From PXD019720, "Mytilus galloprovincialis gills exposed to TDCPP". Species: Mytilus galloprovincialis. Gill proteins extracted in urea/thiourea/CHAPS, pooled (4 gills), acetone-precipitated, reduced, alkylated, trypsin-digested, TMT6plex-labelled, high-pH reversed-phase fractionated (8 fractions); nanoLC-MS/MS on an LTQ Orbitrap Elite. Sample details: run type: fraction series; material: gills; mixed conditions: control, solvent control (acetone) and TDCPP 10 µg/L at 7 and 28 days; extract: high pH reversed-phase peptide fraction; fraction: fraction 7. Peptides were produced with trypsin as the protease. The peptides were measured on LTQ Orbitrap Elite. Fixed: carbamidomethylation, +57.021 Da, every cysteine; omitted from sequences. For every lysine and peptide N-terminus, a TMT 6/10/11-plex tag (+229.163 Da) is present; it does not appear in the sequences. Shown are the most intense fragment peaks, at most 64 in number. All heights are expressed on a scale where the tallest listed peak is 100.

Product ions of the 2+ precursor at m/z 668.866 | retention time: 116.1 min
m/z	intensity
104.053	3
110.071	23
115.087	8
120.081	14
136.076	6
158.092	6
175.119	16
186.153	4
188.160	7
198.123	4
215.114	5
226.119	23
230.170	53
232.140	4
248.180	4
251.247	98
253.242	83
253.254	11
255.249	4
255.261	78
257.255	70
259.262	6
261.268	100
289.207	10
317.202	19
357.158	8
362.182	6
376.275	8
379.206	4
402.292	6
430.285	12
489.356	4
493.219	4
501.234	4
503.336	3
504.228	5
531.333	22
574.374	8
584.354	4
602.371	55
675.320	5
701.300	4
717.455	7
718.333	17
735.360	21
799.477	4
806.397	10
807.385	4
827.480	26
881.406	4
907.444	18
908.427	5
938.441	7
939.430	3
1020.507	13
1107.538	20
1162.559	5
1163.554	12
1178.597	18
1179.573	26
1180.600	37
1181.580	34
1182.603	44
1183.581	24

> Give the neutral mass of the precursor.
First m/z − 1.00728, then × 2: 1335.717 Da.

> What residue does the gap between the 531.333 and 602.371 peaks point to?
Gap 71.038: alanine (A), residue mass 71.037.

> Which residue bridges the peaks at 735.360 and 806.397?
The gap amounts to 71.037; the matching residue is alanine (A) at residue mass 71.037.

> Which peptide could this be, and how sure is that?
SITAPQMFGR
Reliability: 99%

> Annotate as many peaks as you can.
b4	602.37
whole tag	230.17
b6	827.48
b3	531.33
y6	735.36
b1	317.20
y8	907.44
y6-NH3	718.33
y1	175.12
imm(F)	120.08
b2	430.29
y7	806.40
a1	289.21
internal PQM	357.16
a4	574.37
a2	402.29
y3-NH3	362.18
y1-NH3	158.09
y2-NH3	215.11
internal PQMF	504.23
y3	379.21
b4-H2O	584.35
y2	232.14
y4-NH3	493.22
a3	503.34
imm(M)	104.05

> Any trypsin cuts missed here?
Zero.

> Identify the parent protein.
Dynein heavy chain, axonemal (MGAL_10B085544, A0A8B6FT09), residues 2308 to 2317; the same sequence is also encoded elsewhere (other genes: 1).

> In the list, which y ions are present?
y1, y2, y3, y6, y7 and y8.